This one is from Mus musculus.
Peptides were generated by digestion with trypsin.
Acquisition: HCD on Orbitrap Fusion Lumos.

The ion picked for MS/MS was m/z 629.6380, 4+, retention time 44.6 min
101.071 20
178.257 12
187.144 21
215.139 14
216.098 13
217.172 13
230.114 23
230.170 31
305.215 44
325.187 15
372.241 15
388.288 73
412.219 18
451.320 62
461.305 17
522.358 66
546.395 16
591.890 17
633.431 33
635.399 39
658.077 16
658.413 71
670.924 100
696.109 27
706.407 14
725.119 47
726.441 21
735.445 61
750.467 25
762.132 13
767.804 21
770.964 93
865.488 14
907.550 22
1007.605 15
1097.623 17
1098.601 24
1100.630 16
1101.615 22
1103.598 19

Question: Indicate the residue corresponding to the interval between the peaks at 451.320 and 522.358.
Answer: The difference is 71.038, which corresponds to alanine (A), residue mass 71.037.

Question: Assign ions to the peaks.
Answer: 451.320: y1 +K(+304.21), 522.358: y2 +A, 750.467: y4 +DI, 591.890: y5++ +K(+304.21), 635.399: y6++ +S, 670.924: y7++ +A, 735.445: y8++ +E, 770.964: y9++ +A, 658.413: y10+++ +K(+304.21), 696.109: y11+++ +L, 725.119: y12+++ +S, 767.804: y13+++ +Q, 215.139: b2 +IT, 726.441: y8-H2O++, 325.187: b3-H2O, 412.219: b4-H2O, 187.144: a2, 216.098: internal QS, 230.114: internal TQ, 546.395: internal LK(+304.21), 633.431: internal SLK(+304.21), 706.407: internal ASK(+304.21)D, 101.071: Q immonium, 305.215: tag ion

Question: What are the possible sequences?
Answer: {"ITQSLK(+304.21)AEASK(+304.21)DIAK(+304.21)": "99%"}

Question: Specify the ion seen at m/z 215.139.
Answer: m/z: 215.139 | Ion: b2 | Description: the first 2 residues (IT), charge 1+

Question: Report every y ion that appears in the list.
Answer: y1, y2, y4, y5, y6, y7, y8, y9, y10, y11, y12 and y13.